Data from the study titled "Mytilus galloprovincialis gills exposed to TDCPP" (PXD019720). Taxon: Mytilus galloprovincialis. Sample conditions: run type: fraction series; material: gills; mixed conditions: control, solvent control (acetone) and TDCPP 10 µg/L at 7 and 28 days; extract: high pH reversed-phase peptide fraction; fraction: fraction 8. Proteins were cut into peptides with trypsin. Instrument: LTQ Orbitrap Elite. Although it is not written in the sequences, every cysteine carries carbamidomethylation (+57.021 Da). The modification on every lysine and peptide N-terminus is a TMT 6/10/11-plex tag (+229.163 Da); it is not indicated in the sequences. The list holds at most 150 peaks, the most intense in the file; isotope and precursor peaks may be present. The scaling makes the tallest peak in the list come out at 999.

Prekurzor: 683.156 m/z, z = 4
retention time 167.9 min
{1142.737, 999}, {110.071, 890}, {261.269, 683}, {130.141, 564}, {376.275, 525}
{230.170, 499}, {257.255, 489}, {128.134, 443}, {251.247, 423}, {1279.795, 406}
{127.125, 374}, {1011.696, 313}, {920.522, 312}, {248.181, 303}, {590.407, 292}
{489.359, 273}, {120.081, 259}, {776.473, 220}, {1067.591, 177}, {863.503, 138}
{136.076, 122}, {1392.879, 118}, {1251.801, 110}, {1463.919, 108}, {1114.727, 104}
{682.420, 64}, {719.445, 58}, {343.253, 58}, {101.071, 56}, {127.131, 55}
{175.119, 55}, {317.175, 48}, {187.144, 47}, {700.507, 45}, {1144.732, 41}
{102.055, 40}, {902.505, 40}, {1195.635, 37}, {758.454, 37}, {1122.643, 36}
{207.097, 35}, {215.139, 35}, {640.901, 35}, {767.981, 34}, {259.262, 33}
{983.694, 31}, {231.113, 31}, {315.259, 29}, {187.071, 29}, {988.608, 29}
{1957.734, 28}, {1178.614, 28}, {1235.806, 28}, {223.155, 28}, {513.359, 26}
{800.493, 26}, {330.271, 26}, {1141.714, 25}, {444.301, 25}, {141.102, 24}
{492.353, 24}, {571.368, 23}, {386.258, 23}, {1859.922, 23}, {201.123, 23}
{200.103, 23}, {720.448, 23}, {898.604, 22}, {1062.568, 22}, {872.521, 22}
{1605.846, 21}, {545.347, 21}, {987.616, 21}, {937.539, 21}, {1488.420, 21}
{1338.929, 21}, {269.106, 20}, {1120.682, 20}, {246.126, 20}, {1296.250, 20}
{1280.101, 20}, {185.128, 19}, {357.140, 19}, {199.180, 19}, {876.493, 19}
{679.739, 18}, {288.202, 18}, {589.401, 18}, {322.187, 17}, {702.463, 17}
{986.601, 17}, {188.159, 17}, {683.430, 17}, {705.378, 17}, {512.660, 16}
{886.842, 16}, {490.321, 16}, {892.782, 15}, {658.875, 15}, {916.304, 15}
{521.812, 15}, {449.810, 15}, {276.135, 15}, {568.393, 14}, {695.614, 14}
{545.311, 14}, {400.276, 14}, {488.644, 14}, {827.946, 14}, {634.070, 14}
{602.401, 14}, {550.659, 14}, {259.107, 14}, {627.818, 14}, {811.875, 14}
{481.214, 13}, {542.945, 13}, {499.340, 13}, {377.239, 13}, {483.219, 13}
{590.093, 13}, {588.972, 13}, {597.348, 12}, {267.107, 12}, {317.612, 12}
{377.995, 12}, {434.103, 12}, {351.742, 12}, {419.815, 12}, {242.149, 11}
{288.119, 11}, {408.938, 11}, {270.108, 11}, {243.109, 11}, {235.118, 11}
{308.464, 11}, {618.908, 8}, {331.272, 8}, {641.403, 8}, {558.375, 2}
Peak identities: y_1 (376.275), y_2 (489.359), y_3 (590.407), y_4 (719.445), y_5 (776.473), y_6 (863.503), y_7 (920.522), y_8 (1067.591), b_1 (343.253), b_2 (700.507), b_4 (898.604), b_4 2+ (449.810), b_5 (1011.696), b_6 (1142.737), b_7 (1279.795), b_8 (1392.879), b_9 (1463.919), b_9 3+ (488.644), b_10 2+ (767.981), y_5-H2O (758.454), y_9-NH3 (1178.614), a_1 (315.259), a_5 (983.694), a_7 (1251.801), internal IA (185.128), internal GE (187.071), internal TL-CO (187.144), internal AQ (200.103), internal TL (215.139), internal MH (269.106), internal GET-H2O (270.108), internal QF (276.135), internal GET (288.119), internal HIA (322.187), imm. Q (101.071), imm. E (102.055), imm. H (110.071), imm. F (120.081), tag ion (230.170), reporter ion (127.125), reporter ion (127.131), reporter ion (128.134), reporter ion (130.141), y_4 iso1 (720.448)
Match: LKPTLMHIAAQFGSGETIK
Conf.: 0.99
Alternatives: none
Modifications: only the fixed ones
Monoisotopic mass: 2728.5918 Da
Cleavages seen: 17 of 18
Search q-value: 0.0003
Organism: Mytilus galloprovincialis